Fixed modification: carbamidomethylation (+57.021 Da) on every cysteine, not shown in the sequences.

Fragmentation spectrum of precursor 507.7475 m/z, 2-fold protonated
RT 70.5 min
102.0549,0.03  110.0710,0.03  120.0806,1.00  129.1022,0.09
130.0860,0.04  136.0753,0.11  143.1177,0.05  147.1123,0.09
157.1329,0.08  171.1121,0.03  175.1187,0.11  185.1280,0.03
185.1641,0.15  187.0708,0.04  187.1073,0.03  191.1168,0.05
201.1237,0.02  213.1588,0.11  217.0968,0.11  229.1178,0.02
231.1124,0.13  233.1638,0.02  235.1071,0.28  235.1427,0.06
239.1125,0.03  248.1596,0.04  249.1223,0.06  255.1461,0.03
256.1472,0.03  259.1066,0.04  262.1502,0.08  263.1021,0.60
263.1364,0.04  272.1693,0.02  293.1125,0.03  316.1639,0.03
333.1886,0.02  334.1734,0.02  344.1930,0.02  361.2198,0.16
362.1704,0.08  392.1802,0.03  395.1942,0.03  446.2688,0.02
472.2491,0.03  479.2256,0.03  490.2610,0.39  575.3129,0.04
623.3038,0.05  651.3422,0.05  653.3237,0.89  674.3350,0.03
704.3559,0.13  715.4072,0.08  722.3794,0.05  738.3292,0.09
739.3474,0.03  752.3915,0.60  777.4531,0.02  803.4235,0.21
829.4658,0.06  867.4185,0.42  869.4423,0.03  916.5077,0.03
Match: FDVYEVSR [0.99]
Modifications: none | Calculated monoisotopic mass: 1013.4818 Da | Precursor error: -1.3 ppm | Intensity explained: 69% | Bond coverage: 7 of 7 | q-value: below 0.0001 | Observed mass: 1013.480 Da
Matched peaks: {"102.0549": "E immonium", "120.0806": "F immonium", "136.0753": "Y immonium", "175.1187": "y1", "187.1073": "int. VS", "201.1237": "int. EV-CO", "229.1178": "int. EV", "235.1071": "a2", "235.1427": "int. VY-CO", "262.1502": "y2", "263.1021": "b2", "263.1364": "int. VY", "293.1125": "int. YE", "334.1734": "a3", "344.1930": "y3-NH3", "361.2198": "y3", "362.1704": "b3", "392.1802": "int. VYE", "472.2491": "y4-H2O", "490.2610": "y4", "653.3237": "y5", "752.3915": "y6", "867.4185": "y7"}
Likely also present: VLVEELASR/2 at m/z 508.29, with b2 213.1588, y3 333.1886, y4 446.2688, y5 575.3129, y6 704.3559, y7 803.4235, y8 916.5077

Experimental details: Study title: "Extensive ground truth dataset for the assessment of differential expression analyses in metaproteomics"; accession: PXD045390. Digestion was done with trypsin. Data were collected with HCD fragmentation on Orbitrap Exploris 480.